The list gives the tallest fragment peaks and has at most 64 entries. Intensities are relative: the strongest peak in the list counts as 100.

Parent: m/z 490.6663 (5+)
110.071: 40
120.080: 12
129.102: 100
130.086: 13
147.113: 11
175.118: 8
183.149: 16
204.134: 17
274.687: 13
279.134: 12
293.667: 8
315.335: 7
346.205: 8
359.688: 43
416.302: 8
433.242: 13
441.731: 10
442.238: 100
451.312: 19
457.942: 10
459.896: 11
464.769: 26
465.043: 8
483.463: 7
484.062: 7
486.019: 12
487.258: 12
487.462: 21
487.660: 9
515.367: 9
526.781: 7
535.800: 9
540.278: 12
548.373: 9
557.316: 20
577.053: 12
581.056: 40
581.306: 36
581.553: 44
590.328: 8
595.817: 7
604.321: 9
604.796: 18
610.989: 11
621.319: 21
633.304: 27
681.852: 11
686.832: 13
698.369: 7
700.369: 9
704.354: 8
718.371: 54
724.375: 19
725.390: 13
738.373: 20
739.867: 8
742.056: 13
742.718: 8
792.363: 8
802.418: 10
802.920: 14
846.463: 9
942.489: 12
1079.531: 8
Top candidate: KPIERPMFAHEGPIKPSTSAAGK, confident
Calculated mass: 2448.2947 Da | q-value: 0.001 | Observed mass: 2448.295 Da
Fragment matches:
| m/z | ion |
|---|---|
| 147.113 | y1 |
| 204.134 | y2 |
| 346.205 | y4 |
| 433.242 | y5 |
| 621.319 | y7 |
| 718.371 | y8 |
| 359.688 | y8++ |
| 846.463 | y9 |
| 557.316 | y12++ |
| 704.354 | y20+++ |
| 742.056 | y21+++ |
| 465.043 | y22^5 |
| 535.800 | b9++ |
| 604.321 | b10++ |
| 802.418 | b14++ |
| 129.102 | y1-H2O |
| 130.086 | y1-NH3 |
| 700.369 | y8-H2O |
| 681.852 | y14-NH3++ |
| 526.781 | b9-H2O++ |
| 595.817 | b10-NH3++ |
| 487.258 | parent-NH3^5 |
| 724.375 | internal PIERPM |
| 110.071 | imm H |
| 120.080 | imm F |
| 487.462 | parent-NH3^5 M+1 |
| 487.660 | parent-NH3^5 M+2 |
| 802.920 | b14++ M+1 |

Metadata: The sample: organism: Phaeodactylum tricornutum; material: cells. Digest: trypsin. The data come from LTQ Orbitrap Velos.